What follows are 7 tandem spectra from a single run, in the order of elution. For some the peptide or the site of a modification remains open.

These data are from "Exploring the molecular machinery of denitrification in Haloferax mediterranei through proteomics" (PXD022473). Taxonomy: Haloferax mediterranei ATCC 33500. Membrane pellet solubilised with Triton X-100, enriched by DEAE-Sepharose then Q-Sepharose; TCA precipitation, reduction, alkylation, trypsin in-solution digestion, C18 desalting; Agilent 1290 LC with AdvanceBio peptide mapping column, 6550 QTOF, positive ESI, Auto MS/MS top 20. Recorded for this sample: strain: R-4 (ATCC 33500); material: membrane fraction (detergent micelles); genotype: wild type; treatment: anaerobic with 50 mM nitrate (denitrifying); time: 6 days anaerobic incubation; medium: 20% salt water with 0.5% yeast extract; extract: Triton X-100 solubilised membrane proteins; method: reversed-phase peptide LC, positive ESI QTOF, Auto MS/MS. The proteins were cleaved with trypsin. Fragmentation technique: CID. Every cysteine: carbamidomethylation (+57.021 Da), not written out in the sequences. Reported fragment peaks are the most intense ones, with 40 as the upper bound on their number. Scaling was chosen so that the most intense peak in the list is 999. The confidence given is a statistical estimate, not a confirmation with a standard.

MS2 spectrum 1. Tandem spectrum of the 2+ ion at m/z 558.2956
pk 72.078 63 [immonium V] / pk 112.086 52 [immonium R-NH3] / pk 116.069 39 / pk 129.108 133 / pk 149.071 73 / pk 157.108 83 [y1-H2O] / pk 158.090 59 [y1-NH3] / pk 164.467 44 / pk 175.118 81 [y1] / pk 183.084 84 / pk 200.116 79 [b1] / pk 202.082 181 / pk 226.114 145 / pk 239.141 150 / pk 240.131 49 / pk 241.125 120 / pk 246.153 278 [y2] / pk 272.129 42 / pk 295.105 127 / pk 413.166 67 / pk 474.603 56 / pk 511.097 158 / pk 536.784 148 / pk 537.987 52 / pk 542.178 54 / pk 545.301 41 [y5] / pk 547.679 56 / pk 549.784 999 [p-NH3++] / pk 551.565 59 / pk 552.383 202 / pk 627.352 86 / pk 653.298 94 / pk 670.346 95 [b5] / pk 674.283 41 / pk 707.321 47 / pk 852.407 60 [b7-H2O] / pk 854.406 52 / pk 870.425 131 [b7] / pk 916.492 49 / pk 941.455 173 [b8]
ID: (+43.01)-REELVAEAR
How sure: 0.60

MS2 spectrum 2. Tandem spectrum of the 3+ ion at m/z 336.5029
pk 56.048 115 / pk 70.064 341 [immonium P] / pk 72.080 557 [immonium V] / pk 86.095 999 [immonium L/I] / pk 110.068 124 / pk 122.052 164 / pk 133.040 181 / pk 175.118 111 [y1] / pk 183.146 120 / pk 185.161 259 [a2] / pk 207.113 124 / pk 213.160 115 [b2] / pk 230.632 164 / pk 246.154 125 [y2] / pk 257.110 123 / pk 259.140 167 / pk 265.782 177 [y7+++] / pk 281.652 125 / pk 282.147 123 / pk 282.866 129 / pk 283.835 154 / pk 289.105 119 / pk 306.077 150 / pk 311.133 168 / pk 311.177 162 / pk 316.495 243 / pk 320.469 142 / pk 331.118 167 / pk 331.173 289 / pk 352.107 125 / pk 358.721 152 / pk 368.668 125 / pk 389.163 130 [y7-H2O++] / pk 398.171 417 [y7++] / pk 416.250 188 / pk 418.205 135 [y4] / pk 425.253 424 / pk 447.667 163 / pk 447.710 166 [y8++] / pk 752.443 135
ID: IVPIEGDAR plus a potassium ion in place of a proton (+37.956 Da), site not determined
How sure: 0.90

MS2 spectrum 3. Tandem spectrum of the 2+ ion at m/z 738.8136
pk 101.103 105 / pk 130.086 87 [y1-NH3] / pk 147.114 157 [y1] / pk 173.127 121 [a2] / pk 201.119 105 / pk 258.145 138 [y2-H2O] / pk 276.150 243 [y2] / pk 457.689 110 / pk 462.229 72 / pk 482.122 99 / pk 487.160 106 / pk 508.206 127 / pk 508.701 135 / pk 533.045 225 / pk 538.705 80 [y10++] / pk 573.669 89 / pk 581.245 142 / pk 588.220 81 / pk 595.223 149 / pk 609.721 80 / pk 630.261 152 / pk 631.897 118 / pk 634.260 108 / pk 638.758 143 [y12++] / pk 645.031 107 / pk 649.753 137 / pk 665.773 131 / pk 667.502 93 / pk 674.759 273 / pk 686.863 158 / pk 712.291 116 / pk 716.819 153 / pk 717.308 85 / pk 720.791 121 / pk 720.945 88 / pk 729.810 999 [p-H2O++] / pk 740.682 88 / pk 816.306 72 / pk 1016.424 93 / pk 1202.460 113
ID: TVAEVYGAADGEEK and a calcium ion in place of two protons (+37.947 Da), position not fixed by the fragments
How sure: 0.40

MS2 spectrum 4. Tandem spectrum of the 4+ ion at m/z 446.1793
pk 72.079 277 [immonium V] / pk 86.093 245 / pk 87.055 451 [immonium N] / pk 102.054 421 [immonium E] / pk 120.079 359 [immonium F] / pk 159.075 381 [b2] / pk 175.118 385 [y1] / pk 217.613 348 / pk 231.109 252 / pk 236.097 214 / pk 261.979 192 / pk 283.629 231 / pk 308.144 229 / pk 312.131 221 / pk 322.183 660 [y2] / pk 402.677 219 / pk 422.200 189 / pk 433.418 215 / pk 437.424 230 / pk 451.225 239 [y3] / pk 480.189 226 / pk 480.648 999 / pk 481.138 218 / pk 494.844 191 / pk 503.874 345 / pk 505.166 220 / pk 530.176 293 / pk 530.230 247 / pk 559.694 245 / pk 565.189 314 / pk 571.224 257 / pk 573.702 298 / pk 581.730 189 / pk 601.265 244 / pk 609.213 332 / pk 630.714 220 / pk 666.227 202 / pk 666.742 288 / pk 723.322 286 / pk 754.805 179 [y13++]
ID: ASDAFEGEDVSANEFR plus a calcium ion in place of two protons (+37.947 Da), site not determined
How sure: 0.40

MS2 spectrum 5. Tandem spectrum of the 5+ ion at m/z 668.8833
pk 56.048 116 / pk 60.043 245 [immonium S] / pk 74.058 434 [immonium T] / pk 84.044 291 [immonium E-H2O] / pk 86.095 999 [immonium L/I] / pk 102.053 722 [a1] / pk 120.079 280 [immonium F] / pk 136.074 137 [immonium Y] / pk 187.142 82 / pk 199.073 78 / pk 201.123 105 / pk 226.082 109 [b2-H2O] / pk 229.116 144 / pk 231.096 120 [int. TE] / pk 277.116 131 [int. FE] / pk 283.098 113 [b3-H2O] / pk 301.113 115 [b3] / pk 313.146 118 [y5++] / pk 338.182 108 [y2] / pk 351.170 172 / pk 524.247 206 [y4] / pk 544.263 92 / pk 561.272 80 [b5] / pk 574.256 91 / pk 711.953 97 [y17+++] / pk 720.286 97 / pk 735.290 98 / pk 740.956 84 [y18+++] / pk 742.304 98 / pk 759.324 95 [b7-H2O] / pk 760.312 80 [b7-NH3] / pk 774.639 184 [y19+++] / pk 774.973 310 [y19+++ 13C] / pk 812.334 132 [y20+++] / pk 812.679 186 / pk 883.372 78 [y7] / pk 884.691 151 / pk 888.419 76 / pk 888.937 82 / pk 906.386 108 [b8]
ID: ENGLFESEITSTEGHTFEYTFEETGEYR + a calcium ion in place of two protons (+37.947 Da) (site open)
How sure: 0.40

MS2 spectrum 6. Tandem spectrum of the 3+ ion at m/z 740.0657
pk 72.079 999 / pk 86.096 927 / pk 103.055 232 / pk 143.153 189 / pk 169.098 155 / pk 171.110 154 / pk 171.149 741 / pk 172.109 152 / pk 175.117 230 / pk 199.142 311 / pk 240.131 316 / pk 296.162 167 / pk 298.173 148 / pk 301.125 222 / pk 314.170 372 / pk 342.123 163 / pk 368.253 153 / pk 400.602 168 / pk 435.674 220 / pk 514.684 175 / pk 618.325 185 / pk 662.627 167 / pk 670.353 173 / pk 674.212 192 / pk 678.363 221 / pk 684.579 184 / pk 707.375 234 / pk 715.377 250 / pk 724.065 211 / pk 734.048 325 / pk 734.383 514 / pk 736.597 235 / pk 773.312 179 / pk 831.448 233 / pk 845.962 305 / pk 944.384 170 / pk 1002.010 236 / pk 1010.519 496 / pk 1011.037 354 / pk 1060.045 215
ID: unassigned

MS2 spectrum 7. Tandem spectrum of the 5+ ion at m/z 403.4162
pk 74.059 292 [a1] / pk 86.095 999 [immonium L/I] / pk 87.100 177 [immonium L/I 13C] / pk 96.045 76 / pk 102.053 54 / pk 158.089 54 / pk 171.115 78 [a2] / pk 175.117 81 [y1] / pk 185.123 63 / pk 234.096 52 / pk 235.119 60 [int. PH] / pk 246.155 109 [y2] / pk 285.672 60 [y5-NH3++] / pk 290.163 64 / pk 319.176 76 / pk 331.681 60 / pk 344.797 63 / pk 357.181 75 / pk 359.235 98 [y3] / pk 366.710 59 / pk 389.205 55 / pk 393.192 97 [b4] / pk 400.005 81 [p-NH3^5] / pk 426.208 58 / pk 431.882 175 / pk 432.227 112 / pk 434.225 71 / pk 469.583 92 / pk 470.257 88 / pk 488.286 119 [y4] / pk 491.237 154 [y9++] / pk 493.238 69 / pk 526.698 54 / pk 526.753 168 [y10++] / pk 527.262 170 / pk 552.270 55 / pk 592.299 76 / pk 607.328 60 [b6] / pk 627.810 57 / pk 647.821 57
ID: TPHGTLLGALADVAAVELAR with a calcium ion in place of two protons (+37.947 Da); the site is not settled
How sure: 0.40